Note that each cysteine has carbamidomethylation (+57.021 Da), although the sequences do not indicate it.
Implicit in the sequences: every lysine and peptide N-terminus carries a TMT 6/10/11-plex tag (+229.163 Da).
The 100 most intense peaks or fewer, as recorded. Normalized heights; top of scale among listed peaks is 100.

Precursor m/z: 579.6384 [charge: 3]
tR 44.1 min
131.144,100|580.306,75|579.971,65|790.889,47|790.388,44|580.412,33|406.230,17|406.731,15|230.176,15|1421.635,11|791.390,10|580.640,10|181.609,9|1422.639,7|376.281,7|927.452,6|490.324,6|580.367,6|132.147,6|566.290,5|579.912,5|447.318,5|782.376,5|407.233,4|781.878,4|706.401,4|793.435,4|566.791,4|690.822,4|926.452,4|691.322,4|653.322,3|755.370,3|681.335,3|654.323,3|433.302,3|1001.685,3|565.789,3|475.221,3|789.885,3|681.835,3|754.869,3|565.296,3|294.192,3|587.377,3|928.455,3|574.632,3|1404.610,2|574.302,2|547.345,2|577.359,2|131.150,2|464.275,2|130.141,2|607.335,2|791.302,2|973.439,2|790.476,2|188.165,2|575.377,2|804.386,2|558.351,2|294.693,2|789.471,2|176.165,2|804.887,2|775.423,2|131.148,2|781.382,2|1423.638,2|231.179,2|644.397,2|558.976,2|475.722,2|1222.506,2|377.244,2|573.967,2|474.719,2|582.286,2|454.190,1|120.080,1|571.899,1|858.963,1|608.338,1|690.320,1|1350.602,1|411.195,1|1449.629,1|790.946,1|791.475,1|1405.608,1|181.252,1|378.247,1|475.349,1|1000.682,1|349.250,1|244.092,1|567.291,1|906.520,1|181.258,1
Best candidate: FTEGFDIENGK + a sodium ion in place of a proton (+21.982 Da) (site open) [highly likely, 90%]
What each peak is: Imm-F 120.080 | reporter 130.141 | reporter 131.144 | reporter 131.148 | reporter 131.150 | reporter M+1 132.147 | a1 349.250 | y1 376.281 | b1 377.244 | y5^2+ 406.230 | y5^2+ M+1 406.731 | y5^2+ M+2 407.233 | y2 433.302 | y3 547.345 | y8^2+ 565.789 | prec-NH3^3+ 573.967 | prec-NH3^3+ M+1 574.302 | prec-NH3^3+ M+2 574.632 | b3 607.335 | b3 M+1 608.338 | y4-NH3 681.335 | y5-H2O 793.435 | b6 926.452

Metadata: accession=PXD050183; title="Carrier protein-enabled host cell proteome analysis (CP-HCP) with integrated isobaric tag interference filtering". Sample species: Escherichia coli. Conditions of this sample: strain: DH5-alpha; material: cell lysate digest; medium: LB broth. The digesting enzyme was trypsin. Mass spectrometer: Orbitrap Fusion. Fragmentation method: HCD.